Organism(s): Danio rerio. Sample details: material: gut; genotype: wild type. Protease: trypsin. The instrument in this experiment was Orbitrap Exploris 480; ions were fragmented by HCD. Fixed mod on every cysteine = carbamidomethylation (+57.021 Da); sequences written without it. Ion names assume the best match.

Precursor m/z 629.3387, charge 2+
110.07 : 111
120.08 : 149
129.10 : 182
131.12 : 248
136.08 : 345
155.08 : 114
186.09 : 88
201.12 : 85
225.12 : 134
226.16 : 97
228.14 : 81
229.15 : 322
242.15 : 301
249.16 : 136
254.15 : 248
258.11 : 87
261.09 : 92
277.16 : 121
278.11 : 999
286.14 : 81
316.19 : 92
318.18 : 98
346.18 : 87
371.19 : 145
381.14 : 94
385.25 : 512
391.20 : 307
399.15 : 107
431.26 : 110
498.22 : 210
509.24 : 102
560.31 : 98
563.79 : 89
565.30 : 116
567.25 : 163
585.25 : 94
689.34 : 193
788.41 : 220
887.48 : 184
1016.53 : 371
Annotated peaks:
y1-H2O 129.10
b2-NH3 225.12
b2 242.15
y3 318.18
b3 371.19
y4 431.26
y5 560.31
y10-H2O 2+ 563.79
y6 689.34
y7 788.41
y8 887.48
y9 1016.53
Peptide matches:
#1 LQEVVEELGNK | 0.99
PTMs: none; Theoretical neutral mass: 1256.6612 Da; Matched intensity: 29%; Bond coverage: 7 of 10; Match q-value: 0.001; Source protein: Dehydrogenase/reductase SDR family member 7B (dhrs7b, Q566S6); Location: 74-84; Order not fixed by the main ion series: L1-Q2, G9-K11